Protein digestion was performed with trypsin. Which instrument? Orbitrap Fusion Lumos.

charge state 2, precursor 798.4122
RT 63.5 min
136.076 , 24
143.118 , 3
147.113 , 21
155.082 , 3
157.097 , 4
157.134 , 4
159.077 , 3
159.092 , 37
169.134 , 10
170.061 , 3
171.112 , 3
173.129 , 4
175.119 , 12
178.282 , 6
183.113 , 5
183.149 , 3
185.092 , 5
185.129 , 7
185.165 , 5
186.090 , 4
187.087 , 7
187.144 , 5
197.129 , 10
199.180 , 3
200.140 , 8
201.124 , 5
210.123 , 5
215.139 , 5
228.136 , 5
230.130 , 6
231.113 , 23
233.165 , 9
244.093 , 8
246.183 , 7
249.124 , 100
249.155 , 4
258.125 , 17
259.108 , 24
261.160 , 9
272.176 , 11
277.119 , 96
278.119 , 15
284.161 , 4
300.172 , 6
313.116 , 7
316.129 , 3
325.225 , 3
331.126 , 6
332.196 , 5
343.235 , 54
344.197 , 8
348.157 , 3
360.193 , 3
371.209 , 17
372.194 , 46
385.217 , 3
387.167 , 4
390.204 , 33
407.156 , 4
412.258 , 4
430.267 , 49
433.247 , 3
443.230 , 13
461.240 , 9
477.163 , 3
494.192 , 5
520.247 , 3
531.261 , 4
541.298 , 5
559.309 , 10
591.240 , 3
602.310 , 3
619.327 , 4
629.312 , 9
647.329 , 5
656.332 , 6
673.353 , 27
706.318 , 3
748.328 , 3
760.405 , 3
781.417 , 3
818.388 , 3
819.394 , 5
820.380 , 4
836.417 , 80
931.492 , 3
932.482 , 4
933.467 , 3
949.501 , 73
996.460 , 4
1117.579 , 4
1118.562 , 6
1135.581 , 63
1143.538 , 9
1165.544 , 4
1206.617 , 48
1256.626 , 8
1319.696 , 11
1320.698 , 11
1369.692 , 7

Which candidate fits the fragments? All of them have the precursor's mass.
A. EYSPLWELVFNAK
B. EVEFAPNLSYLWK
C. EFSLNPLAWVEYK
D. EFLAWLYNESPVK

D fits best.

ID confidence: 99%
Fragment assignments:
ion	m/z
y1	147.113
y2	246.183
y3	343.235
y4	430.267
y5	559.309
y6	673.353
y7	836.417
y8	949.501
y9	1135.581
y10	1206.617
y11	1319.696
b2	277.119
b3	390.204
b4	461.240
b6	760.405
y3-H2O	325.225
y4-H2O	412.258
y5-H2O	541.298
y6-NH3	656.332
y7-NH3	819.394
y8-H2O	931.492
y8-NH3	932.482
y9-H2O	1117.579
y9-NH3	1118.562
b2-H2O	259.108
b3-H2O	372.194
b4-H2O	443.230
b5-H2O	629.312
a2	249.124
a4	433.247
internal SP-CO	157.097
internal LA-CO	157.134
internal PV-CO	169.134
internal SP	185.092
internal LA	185.129
internal PV	197.129
internal AW-CO	230.130
internal FL-CO	233.165
internal NE	244.093
internal AW	258.125
internal FL	261.160
internal WL-CO	272.176
internal SPV	284.161
internal WL	300.172
internal NES-H2O	313.116
internal NES	331.126
internal FLA	332.196
internal LAW	371.209
internal YNE	407.156
internal YNES	494.192
immonium Y	136.076
immonium W	159.092
y11 M+1	1320.698